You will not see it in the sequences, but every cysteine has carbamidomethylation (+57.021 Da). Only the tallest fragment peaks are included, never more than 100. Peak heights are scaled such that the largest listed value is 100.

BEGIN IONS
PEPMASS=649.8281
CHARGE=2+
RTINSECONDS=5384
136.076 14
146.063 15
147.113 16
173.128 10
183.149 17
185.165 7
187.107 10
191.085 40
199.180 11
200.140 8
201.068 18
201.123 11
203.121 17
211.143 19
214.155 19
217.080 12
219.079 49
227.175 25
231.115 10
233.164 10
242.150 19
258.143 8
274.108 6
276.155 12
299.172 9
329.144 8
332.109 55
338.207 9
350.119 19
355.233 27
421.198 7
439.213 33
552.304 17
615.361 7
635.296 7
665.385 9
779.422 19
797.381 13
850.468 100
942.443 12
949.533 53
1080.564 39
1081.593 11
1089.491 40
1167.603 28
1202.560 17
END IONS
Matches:
  MSMVANLLYEK (confidence 99%)
Modifications: none | Chemical formula: C57H95N13O17S2 | Calculated mass: 1297.6410 Da | Error: +0.5 ppm | Explained intensity: 65% | Cleavages seen: 10 of 10 | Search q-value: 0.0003 | Peptide ends: one end was not made by the enzyme | Residues the ladder does not order: none
Ions assigned: 850.468 y7; 332.109 b3-18; 949.533 y8; 219.079 b2; 191.085 a2; 1080.564 y9; 439.213 y3; 1167.603 y10; 227.175 internal-LL; 779.422 y6; 350.119 b3; 201.068 b2-18; 552.304 y4; 203.121 internal-MV-28; 147.113 y1; 136.076 imm. Y; 276.155 y2; 199.180 internal-LL-28; 231.115 internal-MV; 299.172 internal-ANL; 665.385 y5; 258.143 y2-18

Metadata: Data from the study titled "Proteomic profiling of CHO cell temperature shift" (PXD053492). Sampled organism(s): Cricetulus griseus. Conditions of this sample: strain: CHO-K1 (monoclonal antibody producing); material: cells; medium: SFM-II; treatment: temperature shift to 31 °C. The peptides come from proteins digested with trypsin. Measured on Orbitrap Eclipse (HCD).